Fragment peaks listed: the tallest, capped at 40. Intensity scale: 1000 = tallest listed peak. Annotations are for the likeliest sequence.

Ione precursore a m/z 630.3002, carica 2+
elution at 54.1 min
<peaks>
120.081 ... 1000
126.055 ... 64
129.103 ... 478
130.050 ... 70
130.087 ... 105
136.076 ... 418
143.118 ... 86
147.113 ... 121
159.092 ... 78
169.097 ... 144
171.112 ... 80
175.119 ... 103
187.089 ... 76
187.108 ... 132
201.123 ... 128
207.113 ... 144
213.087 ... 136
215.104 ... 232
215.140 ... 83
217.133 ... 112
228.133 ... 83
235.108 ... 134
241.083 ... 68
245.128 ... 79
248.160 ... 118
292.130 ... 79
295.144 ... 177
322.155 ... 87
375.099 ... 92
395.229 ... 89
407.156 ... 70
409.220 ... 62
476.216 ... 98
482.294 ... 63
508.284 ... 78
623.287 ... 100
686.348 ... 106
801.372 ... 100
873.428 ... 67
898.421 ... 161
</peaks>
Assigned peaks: 147.113 is y1 +K, 248.160 is y2 +T, 395.229 is y3 +F, 686.348 is y6 +AGY, 801.372 is y7 +D, 898.421 is y8 +P, 215.104 is b2 +VD, 129.103 is y1-H2O, 130.087 is y1-NH3, 187.108 is a2, 213.087 is int(PD), 217.133 is int(FP-CO), 245.128 is int(FP), 292.130 is int(AGY), 407.156 is int(DAGY), 120.081 is immonium F, 136.076 is immonium Y
Suggested sequence: VDFPDAGYFTK
Confidence in the match: almost certain
Modifications: none
Formula: C60H82N12O18
Theoretical neutral mass: 1258.5870 Da
Precursor mass error: -0.9 ppm
Cleavage: one end was not made by the enzyme
Stretches of unproven order: V1-D2, A6-Y8

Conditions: Sample conditions: material: conidial surface peptides (trypsin shaving); medium: potato dextrose agar. For digestion, trypsin was used. The data come from Q Exactive HF.